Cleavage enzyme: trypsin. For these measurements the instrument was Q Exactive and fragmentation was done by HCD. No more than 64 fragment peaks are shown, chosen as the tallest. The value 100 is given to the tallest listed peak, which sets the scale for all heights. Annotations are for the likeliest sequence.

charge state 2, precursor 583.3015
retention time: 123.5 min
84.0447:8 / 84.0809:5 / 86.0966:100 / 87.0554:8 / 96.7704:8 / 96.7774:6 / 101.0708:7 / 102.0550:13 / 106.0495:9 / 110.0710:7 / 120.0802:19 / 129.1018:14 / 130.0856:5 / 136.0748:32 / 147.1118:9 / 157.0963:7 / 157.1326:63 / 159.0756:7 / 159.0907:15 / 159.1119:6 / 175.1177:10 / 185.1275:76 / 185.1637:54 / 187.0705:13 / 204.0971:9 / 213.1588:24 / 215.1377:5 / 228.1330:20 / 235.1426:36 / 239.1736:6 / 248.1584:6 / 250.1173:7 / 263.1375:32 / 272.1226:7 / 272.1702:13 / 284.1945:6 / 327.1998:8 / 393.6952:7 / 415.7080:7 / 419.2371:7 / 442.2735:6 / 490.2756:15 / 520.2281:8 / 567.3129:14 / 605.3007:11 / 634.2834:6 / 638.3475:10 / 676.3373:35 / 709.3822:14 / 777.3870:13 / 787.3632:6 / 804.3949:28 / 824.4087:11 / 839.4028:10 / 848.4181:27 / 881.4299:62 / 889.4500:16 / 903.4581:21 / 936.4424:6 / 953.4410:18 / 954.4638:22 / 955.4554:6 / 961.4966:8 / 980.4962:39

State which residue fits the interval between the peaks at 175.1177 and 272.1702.
For a gap of 97.0525, the match is proline (P), with residue mass 97.0528.

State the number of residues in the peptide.
A total of 10 residues.

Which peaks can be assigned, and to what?
imm(L/I) (86.0966), imm(N) (87.0554), imm(Y) (136.0748), y1 (175.1177), a2 (185.1637), b2 (213.1588), y2 (272.1702), b3 (327.1998), y4 (442.2735), y6 (676.3373), y7 (839.4028), y8-CH4SO (889.4500), y8 (953.4410)

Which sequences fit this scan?
VLNYSM[Oxidation]GLPR [0.99]